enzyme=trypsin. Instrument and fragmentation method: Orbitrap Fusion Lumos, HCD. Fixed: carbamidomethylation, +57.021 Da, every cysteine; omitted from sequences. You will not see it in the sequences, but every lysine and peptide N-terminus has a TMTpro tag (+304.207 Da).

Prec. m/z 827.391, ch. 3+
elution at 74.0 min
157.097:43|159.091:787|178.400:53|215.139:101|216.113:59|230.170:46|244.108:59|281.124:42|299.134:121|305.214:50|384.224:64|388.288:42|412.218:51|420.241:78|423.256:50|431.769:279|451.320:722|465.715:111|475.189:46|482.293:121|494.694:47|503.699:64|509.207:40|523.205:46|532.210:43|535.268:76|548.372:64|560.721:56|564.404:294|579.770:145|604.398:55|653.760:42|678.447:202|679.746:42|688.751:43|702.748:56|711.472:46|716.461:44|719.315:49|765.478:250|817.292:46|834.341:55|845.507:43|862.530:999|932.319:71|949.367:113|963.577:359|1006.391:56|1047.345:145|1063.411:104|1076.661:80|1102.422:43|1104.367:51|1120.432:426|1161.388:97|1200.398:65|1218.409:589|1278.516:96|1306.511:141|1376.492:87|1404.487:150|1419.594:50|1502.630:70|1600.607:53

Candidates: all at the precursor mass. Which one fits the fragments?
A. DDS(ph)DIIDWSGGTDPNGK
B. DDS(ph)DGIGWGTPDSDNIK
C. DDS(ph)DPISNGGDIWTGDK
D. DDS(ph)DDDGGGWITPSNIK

Result: D, DDS(ph)DDDGGGWITPSNIK. Matched b and y ions per candidate: 4 for A, 6 for B, 4 for C and 18 for D.

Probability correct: 99%
Peak labels:
451.320: y1
564.404: y2
678.447: y3
765.478: y4
862.530: y5
431.769: y5++
963.577: y6
482.293: y6++
1076.661: y7
420.241: b1
535.268: b2
817.292: b4
932.319: b5
1047.345: b6
1104.367: b7
1161.388: b8
1218.409: b9
1404.487: b10
845.507: y5-NH3
423.256: y5-NH3++
719.315: b4-H3PO4
834.341: b5-H3PO4
949.367: b6-H3PO4
1006.391: b7-H3PO4
1063.411: b8-H3PO4
1120.432: b9-H3PO4
1200.398: b9-H2O
1306.511: b10-H3PO4
1419.594: b11-H3PO4
1600.607: b12-H2O
1376.492: a10
215.139: int. IT
216.113: int. GW-CO
244.108: int. GW
281.124: int. PSN-H2O
299.134: int. PSN
412.218: int. PSNI
159.091: immonium W
305.214: intact tag